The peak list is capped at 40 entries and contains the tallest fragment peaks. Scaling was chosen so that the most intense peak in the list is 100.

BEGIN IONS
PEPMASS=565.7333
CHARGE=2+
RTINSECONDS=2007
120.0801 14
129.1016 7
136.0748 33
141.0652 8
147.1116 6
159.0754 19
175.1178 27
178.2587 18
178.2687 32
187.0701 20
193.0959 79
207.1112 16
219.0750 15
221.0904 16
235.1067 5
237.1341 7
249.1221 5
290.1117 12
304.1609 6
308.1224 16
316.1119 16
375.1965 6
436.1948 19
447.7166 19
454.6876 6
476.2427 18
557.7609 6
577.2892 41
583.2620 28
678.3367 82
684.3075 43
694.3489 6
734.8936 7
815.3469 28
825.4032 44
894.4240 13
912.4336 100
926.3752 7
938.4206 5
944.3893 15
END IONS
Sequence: GEEMTFSC[Propionamide]R
P(correct): 0.75
Other contenders: other (0.25)
Neutral mass: 1129.452 Da
Fragment annotation:
* 175.12 = y1 +R
* 436.19 = y3 +SC[Propionamide]
* 583.26 = y4 +F
* 684.31 = y5 +T
* 815.35 = y6 +M
* 944.39 = y7 +E
* 187.07 = b2 +GE
* 316.11 = b3 +E
* 926.38 = y7-H2O
* 159.08 = a2
* 120.08 = imm(F)

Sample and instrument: The digestion used trypsin. Instrument used: Orbitrap Fusion Lumos. Fragmentation used: HCD.